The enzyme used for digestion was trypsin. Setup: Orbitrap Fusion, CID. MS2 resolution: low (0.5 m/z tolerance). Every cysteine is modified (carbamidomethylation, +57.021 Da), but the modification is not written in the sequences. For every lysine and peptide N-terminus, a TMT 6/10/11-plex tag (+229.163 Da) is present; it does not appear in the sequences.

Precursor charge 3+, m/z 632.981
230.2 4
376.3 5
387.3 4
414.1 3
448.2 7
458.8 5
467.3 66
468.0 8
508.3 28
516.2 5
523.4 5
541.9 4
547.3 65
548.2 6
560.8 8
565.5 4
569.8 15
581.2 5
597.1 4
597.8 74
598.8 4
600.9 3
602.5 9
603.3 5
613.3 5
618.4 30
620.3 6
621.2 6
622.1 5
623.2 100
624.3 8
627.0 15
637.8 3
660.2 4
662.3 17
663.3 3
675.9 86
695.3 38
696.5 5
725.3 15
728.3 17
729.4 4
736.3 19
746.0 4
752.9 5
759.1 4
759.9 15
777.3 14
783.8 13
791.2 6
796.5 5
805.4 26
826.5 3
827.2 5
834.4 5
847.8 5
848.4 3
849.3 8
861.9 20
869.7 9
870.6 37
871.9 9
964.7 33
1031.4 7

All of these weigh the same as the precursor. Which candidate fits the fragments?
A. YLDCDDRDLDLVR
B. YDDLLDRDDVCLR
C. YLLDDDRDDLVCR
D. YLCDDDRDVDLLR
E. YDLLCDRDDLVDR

B, peptide YDDLLDRDDVCLR. Counting the matched b and y ions gives 5 for A, 20 for B, 12 for C, 5 for D and 5 for E.

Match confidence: firm, 99%
Annotation:
448.2  y3+
467.3  y7++
508.3  b2+
547.3  y4+
548.2  y4+ isotope
560.8  b7++
581.2  y9++
618.4  b8++
623.2  b3+
624.3  b3+ isotope
627.0  precursor-H2O+++
637.8  y10++
662.3  y5+
663.3  y5+ isotope
675.9  b9++
695.3  y11++
725.3  b10++
736.3  b4+
752.9  y12++
777.3  y6+
805.4  b11++
849.3  b5+
861.9  b12++
1031.4  y8-NH3+